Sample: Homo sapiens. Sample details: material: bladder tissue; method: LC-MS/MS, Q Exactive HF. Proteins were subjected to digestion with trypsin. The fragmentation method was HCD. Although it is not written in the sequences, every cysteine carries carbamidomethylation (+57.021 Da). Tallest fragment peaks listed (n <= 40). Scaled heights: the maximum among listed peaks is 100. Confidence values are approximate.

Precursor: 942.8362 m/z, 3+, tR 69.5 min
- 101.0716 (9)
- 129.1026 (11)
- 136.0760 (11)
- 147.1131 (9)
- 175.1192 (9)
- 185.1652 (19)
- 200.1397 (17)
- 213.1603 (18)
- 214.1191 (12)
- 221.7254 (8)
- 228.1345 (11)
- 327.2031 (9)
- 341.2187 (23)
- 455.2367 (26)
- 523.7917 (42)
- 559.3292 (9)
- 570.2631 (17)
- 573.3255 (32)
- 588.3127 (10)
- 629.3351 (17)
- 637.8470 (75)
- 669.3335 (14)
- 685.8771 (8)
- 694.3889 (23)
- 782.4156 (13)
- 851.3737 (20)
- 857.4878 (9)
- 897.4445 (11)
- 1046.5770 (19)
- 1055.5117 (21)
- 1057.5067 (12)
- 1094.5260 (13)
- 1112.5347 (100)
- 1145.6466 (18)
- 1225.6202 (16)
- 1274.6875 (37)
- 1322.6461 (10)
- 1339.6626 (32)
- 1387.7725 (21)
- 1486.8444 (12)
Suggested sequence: VLQVLHQNNVELVNIGGTDIVDGNHK with an M+1 precursor, probability 90%
Modifications: none; Formula: C122H201N37O40; Species: Homo sapiens; Measured neutral mass: 2825.487 Da (M+1 peak); Order taken from the database: V1-L2, V4-N9, G17-T18, G23-H25
Peak labels:
1112.5347,y11
637.8470,b11++
523.7917,b9++
1274.6875,b11
1339.6626,y13
573.3255,b10++
455.2367,y4
341.2187,b3
694.3889,b12++
1387.7725,b12
1055.5117,y10
1046.5770,b9
185.1652,a2
1145.6466,b10
213.1603,b2
570.2631,y5
200.1397,QV-CO internal
629.3351,b11-NH3++
1225.6202,y12
669.3335,y6
1094.5260,y11-H2O
782.4156,y7
214.1191,NV internal
1486.8444,b13
897.4445,y8
228.1345,QV internal
129.1026,y1-H2O
1322.6461,y13-NH3
327.2031,LVN internal
147.1131,y1
101.0716,imm Q
857.4878,b15++
685.8771,b12-NH3++